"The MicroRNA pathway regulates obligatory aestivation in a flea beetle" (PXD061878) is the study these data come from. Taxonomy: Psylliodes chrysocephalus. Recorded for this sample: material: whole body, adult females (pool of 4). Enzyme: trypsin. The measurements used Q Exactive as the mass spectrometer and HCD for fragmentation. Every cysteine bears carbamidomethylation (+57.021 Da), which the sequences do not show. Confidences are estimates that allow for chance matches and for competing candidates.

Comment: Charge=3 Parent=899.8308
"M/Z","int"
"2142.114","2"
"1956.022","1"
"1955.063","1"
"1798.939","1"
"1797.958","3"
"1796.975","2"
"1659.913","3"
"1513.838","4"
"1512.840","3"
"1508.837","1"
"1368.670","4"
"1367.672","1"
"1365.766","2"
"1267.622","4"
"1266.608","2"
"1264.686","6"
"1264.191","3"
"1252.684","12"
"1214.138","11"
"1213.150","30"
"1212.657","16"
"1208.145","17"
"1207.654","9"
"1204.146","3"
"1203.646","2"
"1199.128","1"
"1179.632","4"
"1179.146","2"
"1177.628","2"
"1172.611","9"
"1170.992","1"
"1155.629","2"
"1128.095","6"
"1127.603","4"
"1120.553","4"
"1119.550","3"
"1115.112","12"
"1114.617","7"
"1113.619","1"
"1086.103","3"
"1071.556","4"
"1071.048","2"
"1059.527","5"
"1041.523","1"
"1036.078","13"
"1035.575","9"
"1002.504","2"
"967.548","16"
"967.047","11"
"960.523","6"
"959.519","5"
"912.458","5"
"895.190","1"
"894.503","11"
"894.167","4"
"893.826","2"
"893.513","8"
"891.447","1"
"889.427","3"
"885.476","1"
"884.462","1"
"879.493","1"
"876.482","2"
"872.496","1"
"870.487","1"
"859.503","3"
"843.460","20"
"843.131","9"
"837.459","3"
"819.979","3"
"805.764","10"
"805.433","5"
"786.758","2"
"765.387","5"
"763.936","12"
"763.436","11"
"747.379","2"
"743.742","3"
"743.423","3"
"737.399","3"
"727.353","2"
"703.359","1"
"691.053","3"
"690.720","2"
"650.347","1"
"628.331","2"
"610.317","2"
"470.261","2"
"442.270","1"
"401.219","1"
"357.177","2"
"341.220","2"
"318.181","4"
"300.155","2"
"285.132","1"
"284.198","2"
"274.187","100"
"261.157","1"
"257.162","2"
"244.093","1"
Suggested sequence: AVIGEGTHFFIPWVQRPIIFDVR
P(correct): 0.99
Molecular formula: C130H193N33O30
Matched intensity: 75%
Backbone bonds with an ion: 12 of 22
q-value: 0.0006
Protein match: Prohibitin (PSYICH_LOCUS6938, A0A9P0CPU5)
Measured neutral mass: 2696.471 Da
Order not fixed by the main ion series: A1-V2, P12-R16, P17-D21, V22-R23
Fragment assignments:
274.19  y2
859.50  y7
763.44  y12++
819.98  y13++
893.51  y14++
967.05  y15++
1035.58  y16++
1086.10  y17++
1114.62  y18++
1179.15  y19++
1207.65  y20++
805.43  y20+++
1264.19  y21++
843.13  y21+++
284.20  b3
341.22  b4
470.26  b5
628.33  b7
765.39  b8
912.46  b9
1059.53  b10
1172.61  b11
1212.66  b21++
257.16  y2-NH3
1508.84  y12-NH3
1199.13  y20-NH3++
610.32  b7-H2O
747.38  b8-H2O
1041.52  b10-H2O
959.52  b17-H2O++
1203.65  b21-H2O++
1204.15  b21-NH3++
442.27  a5
737.40  a8
884.46  a9
893.83  parent-H2O+++
244.09  int GEG
285.13  int HF
300.16  int IGE
357.18  int IGEG
763.94  y12++ isotope
805.76  y20+++ isotope
843.46  y21+++ isotope
894.17  parent-H2O+++ isotope
894.50  parent-H2O+++ 2nd isotope
967.55  y15++ isotope
1036.08  y16++ isotope
1115.11  y18++ isotope
1208.15  y20++ isotope
1213.15  b21++ isotope
1264.69  y21++ isotope